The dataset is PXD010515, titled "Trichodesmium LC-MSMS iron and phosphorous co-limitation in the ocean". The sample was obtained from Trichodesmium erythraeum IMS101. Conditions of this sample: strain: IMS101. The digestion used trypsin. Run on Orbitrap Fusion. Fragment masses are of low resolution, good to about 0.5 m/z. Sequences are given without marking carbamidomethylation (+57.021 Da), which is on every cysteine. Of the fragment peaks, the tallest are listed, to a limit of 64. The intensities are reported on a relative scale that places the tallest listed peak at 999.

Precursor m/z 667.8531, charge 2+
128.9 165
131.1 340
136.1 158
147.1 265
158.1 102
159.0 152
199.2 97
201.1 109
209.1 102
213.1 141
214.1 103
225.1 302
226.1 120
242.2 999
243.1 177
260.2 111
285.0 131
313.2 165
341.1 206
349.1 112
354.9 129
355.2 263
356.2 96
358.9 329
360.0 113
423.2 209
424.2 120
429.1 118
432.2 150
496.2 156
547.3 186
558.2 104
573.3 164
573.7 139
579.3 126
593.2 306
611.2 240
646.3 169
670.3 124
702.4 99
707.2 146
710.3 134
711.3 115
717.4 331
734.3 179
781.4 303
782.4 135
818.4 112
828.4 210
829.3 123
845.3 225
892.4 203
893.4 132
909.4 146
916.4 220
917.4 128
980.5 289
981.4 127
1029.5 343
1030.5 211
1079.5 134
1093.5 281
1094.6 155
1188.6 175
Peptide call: LQLAQAVDM(+15.99)TTK (confidence 99%)
Modifications: oxidation on M9; Calculated monoisotopic mass: 1333.6912 Da; Precursor mass error: +0.4 ppm; Source protein: N-acetylmuramic acid 6-phosphate etherase (murQ, Q119L1); Location: 50-61; Taxon: Trichodesmium erythraeum; Measured neutral mass: 1333.692 Da; Order taken from the database: L1-Q2
Annotated peaks:
147.1 y1
225.1 b2-NH3
242.2 b2
349.1 y3
355.2 b3
496.2 y4
547.3 y10 2+
593.2 y5-H2O
611.2 y5
710.3 y6
781.4 y7
782.4 y7 isotope
892.4 y8-NH3
893.4 y8-NH3 isotope
909.4 y8
980.5 y9
981.4 y9 isotope
1093.5 y10
1094.6 y10 isotope
1188.6 b11